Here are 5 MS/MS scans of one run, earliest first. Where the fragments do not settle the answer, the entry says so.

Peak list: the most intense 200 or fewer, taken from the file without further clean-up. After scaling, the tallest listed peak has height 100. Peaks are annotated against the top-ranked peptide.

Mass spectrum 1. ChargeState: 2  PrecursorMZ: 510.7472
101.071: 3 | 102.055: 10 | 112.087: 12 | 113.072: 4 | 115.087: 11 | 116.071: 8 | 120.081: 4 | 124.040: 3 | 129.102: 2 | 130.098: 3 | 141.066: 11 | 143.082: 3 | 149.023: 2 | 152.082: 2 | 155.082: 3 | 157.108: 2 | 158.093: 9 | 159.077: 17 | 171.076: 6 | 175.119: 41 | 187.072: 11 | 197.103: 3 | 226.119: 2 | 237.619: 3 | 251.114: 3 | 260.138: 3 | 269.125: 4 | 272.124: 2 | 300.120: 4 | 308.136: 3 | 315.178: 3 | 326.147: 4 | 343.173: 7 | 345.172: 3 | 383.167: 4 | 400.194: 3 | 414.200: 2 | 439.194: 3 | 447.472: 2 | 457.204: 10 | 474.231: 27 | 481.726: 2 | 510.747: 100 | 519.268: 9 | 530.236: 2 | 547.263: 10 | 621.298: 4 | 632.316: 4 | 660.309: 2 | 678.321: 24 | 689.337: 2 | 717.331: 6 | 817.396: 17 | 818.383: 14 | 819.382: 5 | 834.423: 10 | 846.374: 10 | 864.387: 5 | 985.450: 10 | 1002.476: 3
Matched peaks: 175.119 is y1, 474.231 is y4, 237.619 is y4^2+, 621.298 is y5, 678.321 is y6, 834.423 is y7, 187.072 is b2, 343.173 is b3, 400.194 is b4, 547.263 is b5, 660.309 is b6, 717.331 is b7, 846.374 is b8, 157.108 is y1-H2O, 158.093 is y1-NH3, 457.204 is y4-NH3, 817.396 is y7-NH3, 326.147 is b3-NH3, 383.167 is b4-NH3, 530.236 is b5-NH3, 159.077 is a2, 315.178 is a3, 519.268 is a5, 632.316 is a6, 689.337 is a7, 818.383 is a8, 510.747 is precursor^2+, 143.082 is int(P[+15.9949]G-CO), 171.076 is int(P[+15.9949]G), 300.120 is int(P[+15.9949]GE), 102.055 is imm(E), 112.087 is imm(R-NH3), 120.081 is imm(F), 819.382 is a8 isotope
Plausible peptides:
#1 GERGFP[+15.9949]GER | likely
Neutral mass: 1019.480 Da

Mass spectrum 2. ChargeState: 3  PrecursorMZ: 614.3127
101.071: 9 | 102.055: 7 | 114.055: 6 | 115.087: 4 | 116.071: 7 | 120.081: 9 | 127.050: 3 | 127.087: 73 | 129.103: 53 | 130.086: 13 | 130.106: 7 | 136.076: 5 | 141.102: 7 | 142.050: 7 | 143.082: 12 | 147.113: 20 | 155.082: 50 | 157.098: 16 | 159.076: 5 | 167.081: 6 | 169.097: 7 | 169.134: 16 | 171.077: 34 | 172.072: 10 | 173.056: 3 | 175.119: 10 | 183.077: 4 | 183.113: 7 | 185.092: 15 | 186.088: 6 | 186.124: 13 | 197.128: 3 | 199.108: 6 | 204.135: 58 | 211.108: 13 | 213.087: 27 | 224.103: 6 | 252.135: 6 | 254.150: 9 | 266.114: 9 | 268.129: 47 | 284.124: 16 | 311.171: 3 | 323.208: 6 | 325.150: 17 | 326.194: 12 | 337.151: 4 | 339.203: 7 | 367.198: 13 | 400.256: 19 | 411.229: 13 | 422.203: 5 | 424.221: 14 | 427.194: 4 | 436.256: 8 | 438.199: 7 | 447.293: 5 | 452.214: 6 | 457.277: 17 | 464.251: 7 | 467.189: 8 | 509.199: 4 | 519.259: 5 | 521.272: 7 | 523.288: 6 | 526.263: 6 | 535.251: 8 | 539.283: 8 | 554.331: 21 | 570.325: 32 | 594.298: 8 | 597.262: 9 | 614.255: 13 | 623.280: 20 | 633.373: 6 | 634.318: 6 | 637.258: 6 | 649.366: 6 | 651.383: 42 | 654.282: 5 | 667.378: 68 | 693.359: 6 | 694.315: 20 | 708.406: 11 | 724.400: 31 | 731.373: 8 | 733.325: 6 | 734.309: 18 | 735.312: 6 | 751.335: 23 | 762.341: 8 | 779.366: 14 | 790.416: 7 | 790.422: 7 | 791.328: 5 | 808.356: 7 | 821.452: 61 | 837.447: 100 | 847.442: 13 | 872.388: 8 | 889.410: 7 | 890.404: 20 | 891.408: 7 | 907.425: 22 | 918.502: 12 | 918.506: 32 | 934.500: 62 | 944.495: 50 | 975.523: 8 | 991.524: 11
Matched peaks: 147.113 is y1, 204.135 is y2, 400.256 is y4, 457.277 is y5, 554.331 is y6, 651.383 is y7, 326.194 is y7^2+, 708.406 is y8, 821.452 is y9, 411.229 is y9^2+, 934.500 is y10, 991.524 is y11, 157.098 is b2, 254.150 is b3, 367.198 is b4, 424.221 is b5, 521.272 is b6, 779.366 is b9, 907.425 is b11, 130.086 is y1-NH3, 186.124 is y2-H2O, 762.341 is b9-NH3, 889.410 is b11-H2O, 890.404 is b11-NH3, 129.103 is a2, 339.203 is a4, 252.135 is int(GPP), 268.129 is int(GPP[+15.9949]), 284.124 is int(GP[+15.9949]P[+15.9949]), 311.171 is int(GPVG), 325.150 is int(GPP[+15.9949]G), 422.203 is int(P[+15.9949]GPPG), 427.194 is int(PSGNA), 452.214 is int(PP[+15.9949]GPS), 519.259 is int(P[+15.9949]GPPGP), 535.251 is int(P[+15.9949]P[+15.9949]GPPG), 130.106 is a2 isotope, 891.408 is b11-NH3 isotope
Plausible peptides:
#1 VGPP[+15.9949]GPSGNAGP[+15.9949]P[+15.9949]GPPGPVGK | long shot
#2 VGPP[+15.9949]GPSGNAGPP[+15.9949]GPP[+15.9949]GPVGK | long shot
#3 VGPP[+15.9949]GPSGNAGP[+15.9949]PGPP[+15.9949]GPVGK | long shot
The site of the modification is ambiguous.
Neutral mass: 1839.916 Da

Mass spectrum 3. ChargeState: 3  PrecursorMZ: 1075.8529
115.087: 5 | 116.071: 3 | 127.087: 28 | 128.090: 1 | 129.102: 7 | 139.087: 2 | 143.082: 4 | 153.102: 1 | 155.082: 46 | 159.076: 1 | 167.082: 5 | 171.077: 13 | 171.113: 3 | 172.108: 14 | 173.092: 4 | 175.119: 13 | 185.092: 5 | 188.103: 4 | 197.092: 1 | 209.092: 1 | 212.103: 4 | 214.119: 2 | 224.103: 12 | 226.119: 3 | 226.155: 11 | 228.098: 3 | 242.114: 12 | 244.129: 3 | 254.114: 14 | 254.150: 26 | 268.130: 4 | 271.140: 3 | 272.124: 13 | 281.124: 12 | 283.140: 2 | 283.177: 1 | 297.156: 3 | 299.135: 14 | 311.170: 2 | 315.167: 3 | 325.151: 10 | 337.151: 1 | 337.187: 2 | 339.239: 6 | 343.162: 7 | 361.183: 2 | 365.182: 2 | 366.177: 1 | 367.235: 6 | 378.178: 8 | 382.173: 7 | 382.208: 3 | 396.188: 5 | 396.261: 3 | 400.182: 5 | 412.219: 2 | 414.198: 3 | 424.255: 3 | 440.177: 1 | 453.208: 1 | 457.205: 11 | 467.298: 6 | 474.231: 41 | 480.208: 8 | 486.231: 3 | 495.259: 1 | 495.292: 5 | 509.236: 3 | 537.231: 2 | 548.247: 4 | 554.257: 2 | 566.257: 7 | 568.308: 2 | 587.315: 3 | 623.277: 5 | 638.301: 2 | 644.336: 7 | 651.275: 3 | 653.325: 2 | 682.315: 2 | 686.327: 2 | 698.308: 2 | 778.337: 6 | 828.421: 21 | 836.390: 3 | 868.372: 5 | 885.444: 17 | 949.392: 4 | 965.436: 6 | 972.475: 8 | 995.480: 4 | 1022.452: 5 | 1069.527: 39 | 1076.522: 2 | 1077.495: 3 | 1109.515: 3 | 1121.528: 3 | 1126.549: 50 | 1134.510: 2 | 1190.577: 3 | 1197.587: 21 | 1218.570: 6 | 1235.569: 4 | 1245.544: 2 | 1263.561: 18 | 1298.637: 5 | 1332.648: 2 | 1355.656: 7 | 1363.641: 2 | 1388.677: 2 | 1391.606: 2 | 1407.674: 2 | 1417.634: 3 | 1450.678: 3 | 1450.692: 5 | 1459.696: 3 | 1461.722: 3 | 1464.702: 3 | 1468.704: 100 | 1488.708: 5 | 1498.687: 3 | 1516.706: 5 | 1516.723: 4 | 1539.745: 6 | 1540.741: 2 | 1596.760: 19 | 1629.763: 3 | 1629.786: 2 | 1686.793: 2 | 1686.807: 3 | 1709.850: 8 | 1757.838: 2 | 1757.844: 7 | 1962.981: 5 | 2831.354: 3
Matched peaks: 175.119 is y1, 361.183 is y3, 474.231 is y4, 587.315 is y5, 644.336 is y6, 828.421 is y8, 885.444 is y9, 972.475 is y10, 1069.527 is y11, 1126.549 is y12, 1197.587 is y13, 1298.637 is y14, 1355.656 is y15, 1468.704 is y16, 1539.745 is y17, 1596.760 is y18, 1709.850 is y19, 1962.981 is y22, 995.480 is y33^3+, 155.082 is b2, 242.114 is b3, 299.135 is b4, 396.188 is b5, 509.236 is b6, 566.257 is b7, 778.337 is b9, 1077.495 is b12, 1134.510 is b13, 1263.561 is b14, 1417.634 is b16, 1516.706 is b17, 1629.786 is b18, 1686.807 is b19, 1757.844 is b20, 457.205 is y4-NH3, 1109.515 is y12-NH3, 1450.692 is y16-H2O, 224.103 is b3-H2O, 281.124 is b4-H2O, 378.178 is b5-H2O, 548.247 is b7-H2O, 1245.544 is b14-H2O, 623.277 is b14-H2O^2+, 1498.687 is b17-H2O, 127.087 is a2, 214.119 is a3, 271.140 is a4, 1235.569 is a14, 1488.708 is a17, 143.082 is int(P[+15.9949]G-CO), 159.076 is int(GT), 167.082 is int(PS-H2O), 171.077 is int(P[+15.9949]G), 171.113 is int(LG), 173.092 is int(TA), 185.092 is int(PS), 226.119 is int(AGP), 254.114 is int(P[+15.9949]GT-H2O), 254.150 is int(PGV), 268.130 is int(GPP[+15.9949]), 272.124 is int(P[+15.9949]GT), 297.156 is int(KGE-H2O), 315.167 is int(KGE), 325.151 is int(GPP[+15.9949]G), 343.162 is int(AP[+15.9949]GT), 365.182 is int(PP[+15.9949]GP), 367.235 is int(PGVL), 400.182 is int(P[+15.9949]GTAG), 412.219 is int(KGEP), 424.255 is int(PGVLG), 440.177 is int(P[+15.9949]GPDG), 480.208 is int(PP[+15.9949]GPD), 495.292 is int(PGVLGA), 537.231 is int(PP[+15.9949]GPDG), 128.090 is a2 isotope, 1540.741 is y17 isotope
Plausible peptides:
#1 GPSGPP[+15.9949]GPDGNKGEPGVLGAP[+15.9949]GTAGPSGPSGLP[+15.9949]GER | likely
Neutral mass: 3224.537 Da

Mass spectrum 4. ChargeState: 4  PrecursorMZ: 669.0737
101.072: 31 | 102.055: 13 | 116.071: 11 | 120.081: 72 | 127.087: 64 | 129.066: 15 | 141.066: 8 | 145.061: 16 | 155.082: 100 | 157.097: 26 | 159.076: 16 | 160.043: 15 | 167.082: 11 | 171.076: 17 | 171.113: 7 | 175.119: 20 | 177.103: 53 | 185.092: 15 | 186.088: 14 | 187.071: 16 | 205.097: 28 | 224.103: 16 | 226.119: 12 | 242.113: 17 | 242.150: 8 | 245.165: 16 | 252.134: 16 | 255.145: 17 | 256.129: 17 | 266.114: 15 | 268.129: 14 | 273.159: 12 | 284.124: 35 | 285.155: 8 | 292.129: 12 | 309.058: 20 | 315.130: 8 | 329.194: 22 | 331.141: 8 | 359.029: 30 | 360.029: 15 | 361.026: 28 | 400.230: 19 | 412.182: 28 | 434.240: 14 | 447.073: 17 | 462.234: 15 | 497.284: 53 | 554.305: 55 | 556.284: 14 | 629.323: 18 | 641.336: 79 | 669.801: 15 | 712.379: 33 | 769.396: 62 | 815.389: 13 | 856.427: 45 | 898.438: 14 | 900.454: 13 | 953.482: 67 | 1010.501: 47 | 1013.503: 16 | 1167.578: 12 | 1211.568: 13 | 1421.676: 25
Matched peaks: 175.119 is y1, 329.194 is y3, 400.230 is y4, 497.284 is y5, 554.305 is y6, 641.336 is y7, 712.379 is y8, 769.396 is y9, 856.427 is y10, 953.482 is y11, 1010.501 is y12, 1421.676 is y16, 205.097 is b2, 292.129 is b3, 462.234 is b5, 898.438 is b10, 255.145 is y2-NH3, 331.141 is b4-H2O, 177.103 is a2, 434.240 is a5, 127.087 is int(GP-CO), 129.066 is int(GA), 141.066 is int(AS-H2O), 145.061 is int(SG), 155.082 is int(GP), 157.097 is int(SP-CO), 159.076 is int(AS), 167.082 is int(SP-H2O), 171.076 is int(P[+15.9949]G), 171.113 is int(GL), 185.092 is int(SP), 186.088 is int(QG), 187.071 is int(GE), 224.103 is int(GSP-H2O), 226.119 is int(GPA), 242.113 is int(GSP), 242.150 is int(LQ), 252.134 is int(GPP), 266.114 is int(PGE-H2O), 268.129 is int(GPP[+15.9949]), 284.124 is int(PGE), 315.130 is int(GEQ), 412.182 is int(PGEQ), 101.072 is imm(Q), 102.055 is imm(E), 120.081 is imm(F)
Plausible peptides:
#1 GFSGLQGPPGPP[+15.9949]GSPGEQGPSGASGPAGPR | toss-up
#2 GFSGLQGPPGPPGSP[+15.9949]GEQGPSGASGPAGPR | long shot
#3 GFSGLQGPP[+15.9949]GPPGSPGEQGPSGASGPAGPR | long shot
The site of the modification is ambiguous.
Neutral mass: 2672.266 Da

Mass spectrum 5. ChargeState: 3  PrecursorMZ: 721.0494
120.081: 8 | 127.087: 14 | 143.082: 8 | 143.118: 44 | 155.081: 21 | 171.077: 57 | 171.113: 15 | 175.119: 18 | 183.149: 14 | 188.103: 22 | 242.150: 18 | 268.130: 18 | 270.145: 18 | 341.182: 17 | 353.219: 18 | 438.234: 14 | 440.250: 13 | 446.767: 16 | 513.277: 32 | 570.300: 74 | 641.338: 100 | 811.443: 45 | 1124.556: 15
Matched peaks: 175.119 is y1, 513.277 is y5, 570.300 is y6, 641.338 is y7, 811.443 is y9, 171.113 is b2, 341.182 is b4, 440.250 is b5, 1124.556 is b13, 143.118 is a2, 127.087 is int(GP-CO), 143.082 is int(P[+15.9949]G-CO), 155.081 is int(GP), 171.077 is int(P[+15.9949]G), 242.150 is int(GIA), 268.130 is int(GPP[+15.9949]), 270.145 is int(P[+15.9949]GV)
Plausible peptides:
#1 GLP[+15.9949]GVAGSLGEP[+15.9949]GP[+15.9949]LGIAGPP[+15.9949]GAR | long shot
Neutral mass: 2160.126 Da

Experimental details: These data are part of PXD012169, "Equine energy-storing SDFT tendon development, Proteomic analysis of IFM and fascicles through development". Organism(s): Equus caballus. The sample: material: superficial digital flexor tendon fascicles. Cleavage enzyme: trypsin. Instrument for these spectra: Q Exactive.